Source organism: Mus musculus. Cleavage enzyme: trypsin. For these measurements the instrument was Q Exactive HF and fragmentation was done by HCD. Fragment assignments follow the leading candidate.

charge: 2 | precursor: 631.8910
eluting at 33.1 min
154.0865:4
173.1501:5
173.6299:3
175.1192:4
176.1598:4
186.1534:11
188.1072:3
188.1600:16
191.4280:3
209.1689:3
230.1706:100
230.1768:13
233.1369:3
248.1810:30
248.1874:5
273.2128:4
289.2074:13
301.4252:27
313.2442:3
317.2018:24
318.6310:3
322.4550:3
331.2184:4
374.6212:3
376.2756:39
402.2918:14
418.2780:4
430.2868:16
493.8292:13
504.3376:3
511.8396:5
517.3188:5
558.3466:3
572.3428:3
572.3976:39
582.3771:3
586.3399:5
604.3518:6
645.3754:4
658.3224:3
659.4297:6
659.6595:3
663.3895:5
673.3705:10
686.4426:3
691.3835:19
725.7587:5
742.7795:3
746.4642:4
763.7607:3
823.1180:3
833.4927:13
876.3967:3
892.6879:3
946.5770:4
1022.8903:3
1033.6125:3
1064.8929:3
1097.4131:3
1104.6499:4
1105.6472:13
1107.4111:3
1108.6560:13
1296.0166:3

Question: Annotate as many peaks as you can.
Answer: 376.2756 y1 +K[TMT6plex], 572.3976 y3 +PV, 659.4297 y4 +S, 746.4642 y5 +S, 833.4927 y6 +S, 946.5770 y7 +L, 317.2018 b1 +[TMT6plex]-S, 430.2868 b2 +L, 517.3188 b3 +S, 604.3518 b4 +S, 691.3835 b5 +S, 586.3399 b4-18, 673.3705 b5-18, 289.2074 a1, 402.2918 a2, 663.3895 a5, 230.1706 cleaved tag

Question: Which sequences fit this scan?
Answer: [TMT6plex]-SLSSSPVK[TMT6plex] (confidence 0.99)

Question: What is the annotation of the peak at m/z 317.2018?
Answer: m/z 317.2018 is labelled b1, which refers to the first residue (S), charge 1+.